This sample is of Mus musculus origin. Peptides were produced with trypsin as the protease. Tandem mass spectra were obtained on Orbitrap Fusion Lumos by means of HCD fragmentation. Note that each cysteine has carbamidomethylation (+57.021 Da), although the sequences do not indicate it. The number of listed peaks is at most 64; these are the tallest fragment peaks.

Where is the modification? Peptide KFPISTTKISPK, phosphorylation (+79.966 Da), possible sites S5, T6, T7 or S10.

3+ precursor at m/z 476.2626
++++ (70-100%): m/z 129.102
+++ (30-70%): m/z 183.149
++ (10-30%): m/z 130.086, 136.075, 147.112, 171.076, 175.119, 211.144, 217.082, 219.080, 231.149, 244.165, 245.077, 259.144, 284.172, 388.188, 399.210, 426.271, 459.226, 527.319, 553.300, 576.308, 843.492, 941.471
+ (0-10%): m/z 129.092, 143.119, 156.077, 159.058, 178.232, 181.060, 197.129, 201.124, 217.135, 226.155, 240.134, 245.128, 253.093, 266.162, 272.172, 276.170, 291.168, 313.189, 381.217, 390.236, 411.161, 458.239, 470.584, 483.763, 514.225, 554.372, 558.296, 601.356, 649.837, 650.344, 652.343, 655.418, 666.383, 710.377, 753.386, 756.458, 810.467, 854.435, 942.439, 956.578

The assignment to S10 agrees with y3 at 411.161 and y5 at 652.343, while the assignment to T7 does not. The site that agrees with y3 at 411.161, y5 at 652.343 and y6 at 753.386 is S10 and not T6. A modification at S10 accounts for y3 at 411.161, y5 at 652.343 and y6 at 753.386, whereas one at S5 does not. Assigned site S10: KFPISTTKIS(+79.97)PK.

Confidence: 99%
Interpreted peaks: 129.102: y1-H2O, 130.086: y1-NH3, 147.112: y1, 226.155: y2-H2O, 244.165: y2, 259.144: b2-NH3, 276.170: b2, 313.189: y3-H3PO4, 411.161: y3, 426.271: y4-H3PO4, 470.584: precursor-NH3 3+, 527.319: y10-H3PO4 2+, 554.372: y5-H3PO4, 576.308: y10 2+, 649.837: y11 2+, 650.344: y11 2+ isotope, 652.343: y5, 655.418: y6-H3PO4, 753.386: y6, 756.458: y7-H3PO4, 843.492: y8-H3PO4, 854.435: y7, 941.471: y8, 956.578: y9-H3PO4